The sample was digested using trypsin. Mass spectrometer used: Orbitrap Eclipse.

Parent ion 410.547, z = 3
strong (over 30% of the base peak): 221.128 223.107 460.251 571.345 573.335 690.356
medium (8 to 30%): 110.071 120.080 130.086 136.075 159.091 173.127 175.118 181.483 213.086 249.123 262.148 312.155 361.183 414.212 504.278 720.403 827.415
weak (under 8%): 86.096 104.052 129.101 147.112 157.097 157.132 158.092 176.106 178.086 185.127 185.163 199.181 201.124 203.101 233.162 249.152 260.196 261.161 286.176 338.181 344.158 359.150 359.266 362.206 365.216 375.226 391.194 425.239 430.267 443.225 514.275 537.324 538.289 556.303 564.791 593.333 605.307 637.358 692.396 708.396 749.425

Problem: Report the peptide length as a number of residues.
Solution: Peptide length = 10 residues.

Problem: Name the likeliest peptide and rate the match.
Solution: TTTVHWLESR
Probability: 0.99

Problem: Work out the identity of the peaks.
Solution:
690.356  y5
414.212  y6 2+
504.278  y4
110.071  imm(H)
827.415  y6
175.118  y1
262.148  y2
159.091  imm(W)
86.096  imm(L/I)
338.181  internal TVH
564.791  y9 2+
391.194  y3
203.101  b2
514.275  y8 2+
158.092  y1-NH3

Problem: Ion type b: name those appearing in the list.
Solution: b2.

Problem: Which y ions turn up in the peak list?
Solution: y1, y2, y3, y4, y5, y6, y8 and y9.

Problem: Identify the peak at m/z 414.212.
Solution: You are looking at y6 2+ at m/z 414.212, which corresponds to the last 6 residues (HWLESR), charge 2+.